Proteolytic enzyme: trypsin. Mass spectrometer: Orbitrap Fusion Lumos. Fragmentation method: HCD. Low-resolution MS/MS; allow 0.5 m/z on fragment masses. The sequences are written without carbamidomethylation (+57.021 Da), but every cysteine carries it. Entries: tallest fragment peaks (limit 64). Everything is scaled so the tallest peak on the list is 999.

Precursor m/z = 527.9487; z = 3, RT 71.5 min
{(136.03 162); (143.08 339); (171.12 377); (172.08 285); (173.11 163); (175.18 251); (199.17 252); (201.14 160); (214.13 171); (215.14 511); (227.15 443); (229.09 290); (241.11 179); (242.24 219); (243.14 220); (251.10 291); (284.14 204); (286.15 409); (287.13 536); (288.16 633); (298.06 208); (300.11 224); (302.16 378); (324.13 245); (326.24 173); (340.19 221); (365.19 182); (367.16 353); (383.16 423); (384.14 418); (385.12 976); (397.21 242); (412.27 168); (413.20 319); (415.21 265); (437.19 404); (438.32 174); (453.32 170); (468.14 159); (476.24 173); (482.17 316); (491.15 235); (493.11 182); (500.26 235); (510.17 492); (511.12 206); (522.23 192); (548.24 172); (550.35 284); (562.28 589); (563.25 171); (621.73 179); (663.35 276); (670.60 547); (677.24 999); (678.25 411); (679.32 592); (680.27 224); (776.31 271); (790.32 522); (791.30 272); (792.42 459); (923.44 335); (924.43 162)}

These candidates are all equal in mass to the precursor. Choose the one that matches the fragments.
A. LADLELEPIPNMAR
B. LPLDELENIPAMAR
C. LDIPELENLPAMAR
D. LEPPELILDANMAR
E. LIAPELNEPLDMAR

LEPPELILDANMAR, labeled D. Ion types: b and y; matched: 4 for A, 3 for B, 4 for C, 12 for D and 4 for E.

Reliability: high
Peak assignments:
- 677.24: y6
- 679.32: b6
- 562.28: y5
- 670.60: y12 2+
- 790.32: y7
- 215.14: a2
- 792.42: b7
- 678.25: y6 M+1
- 437.19: b4
- 229.09: y2-NH3
- 791.30: y7 M+1
- 175.18: y1
- 397.21: b7 2+
- 491.15: y4
- 680.27: b6 M+1
- 340.19: b3
- 243.14: b2
- 522.23: parent-H2O 3+
- 621.73: y11 2+
- 548.24: b5-H2O
- 563.25: y5 M+1
- 453.32: b8 2+